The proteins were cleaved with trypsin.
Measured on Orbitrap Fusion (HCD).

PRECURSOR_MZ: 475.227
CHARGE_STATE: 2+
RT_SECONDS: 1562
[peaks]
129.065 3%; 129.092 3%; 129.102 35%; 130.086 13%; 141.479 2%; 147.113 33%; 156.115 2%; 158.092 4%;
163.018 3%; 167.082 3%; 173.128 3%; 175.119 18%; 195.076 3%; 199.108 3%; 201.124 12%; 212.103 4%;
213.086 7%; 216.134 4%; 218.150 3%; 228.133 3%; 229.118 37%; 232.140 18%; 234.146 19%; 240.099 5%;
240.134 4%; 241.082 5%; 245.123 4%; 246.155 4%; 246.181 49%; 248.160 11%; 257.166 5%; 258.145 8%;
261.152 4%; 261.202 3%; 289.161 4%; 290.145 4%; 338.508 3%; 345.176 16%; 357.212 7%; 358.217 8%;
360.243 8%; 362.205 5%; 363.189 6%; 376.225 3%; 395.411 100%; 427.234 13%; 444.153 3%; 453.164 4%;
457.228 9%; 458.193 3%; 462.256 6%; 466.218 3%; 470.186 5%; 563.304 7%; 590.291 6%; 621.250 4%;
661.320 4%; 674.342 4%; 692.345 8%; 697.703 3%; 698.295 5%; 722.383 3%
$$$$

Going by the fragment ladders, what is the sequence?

Neutral precursor mass: 948.439 Da, from m/z 475.227 at charge 2+.

In the y series, reading runs from the C-terminus and begins at water plus a proton (19.018):
y1 147.113: +128.095 = K
y2 234.146: +87.033 = S
y3 363.189: +129.043 = E
y4 462.256: +99.067 = V
y5 563.304: +101.048 = T
y6 692.345: +129.041 = E
From the end of the y ladder to the whole peptide (MH+): 257.10 = maybe A + W, or C(+57.02) + P, or E + Q; order not shown

So far the sequence reads [257.10 Da]ETVESK, with masses in place of the unread parts.

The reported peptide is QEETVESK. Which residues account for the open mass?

Gap 257.10 -> QE (257.101)
Whole peptide: calculated 948.440 Da, measured 948.439.

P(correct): 99%
Ion assignments: 147.113 is y1, 234.146 is y2, 363.189 is y3, 462.256 is y4, 563.304 is y5, 692.345 is y6, 129.102 is y1-H2O, 130.086 is y1-NH3, 216.134 is y2-H2O, 345.176 is y3-H2O, 674.342 is y6-H2O, 240.099 is b2-H2O, 241.082 is b2-NH3, 470.186 is b4-H2O, 698.295 is b6-H2O, 466.218 is parent-H2O(2+)